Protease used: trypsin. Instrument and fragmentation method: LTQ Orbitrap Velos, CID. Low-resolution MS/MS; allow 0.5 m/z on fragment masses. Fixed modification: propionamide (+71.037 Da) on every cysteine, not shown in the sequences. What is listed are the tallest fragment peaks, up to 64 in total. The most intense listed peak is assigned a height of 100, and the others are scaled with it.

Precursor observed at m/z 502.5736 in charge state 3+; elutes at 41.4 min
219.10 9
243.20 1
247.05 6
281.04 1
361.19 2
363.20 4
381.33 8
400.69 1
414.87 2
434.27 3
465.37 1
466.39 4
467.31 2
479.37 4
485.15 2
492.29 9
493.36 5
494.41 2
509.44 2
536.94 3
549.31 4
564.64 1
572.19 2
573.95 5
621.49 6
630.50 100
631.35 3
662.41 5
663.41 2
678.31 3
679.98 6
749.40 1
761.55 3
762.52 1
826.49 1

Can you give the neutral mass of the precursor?
From (m/z − 1.00728) × 3 we get 1504.699 Da.

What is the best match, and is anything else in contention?
FVLEHMAEDASTR (firm)

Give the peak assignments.
219.10 a2, 247.05 b2, 363.20 y3, 434.27 y4, 479.37 b8^2+, 509.44 y9^2+, 536.94 b9^2+, 549.31 y5, 572.19 b10^2+, 573.95 y10^2+, 630.50 y11^2+, 678.31 y6, 679.98 y12^2+

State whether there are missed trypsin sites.
Missed cleavages: none.

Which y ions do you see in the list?
y3, y4, y5, y6, y9, y10, y11 and y12.

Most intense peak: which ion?
At m/z 630.50 the ion is y11^2+, which denotes the last 11 residues (LEHMAEDASTR), charge 2+.

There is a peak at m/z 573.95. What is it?
The identity of the m/z 573.95 peak is y10^2+: the last 10 residues (EHMAEDASTR), charge 2+.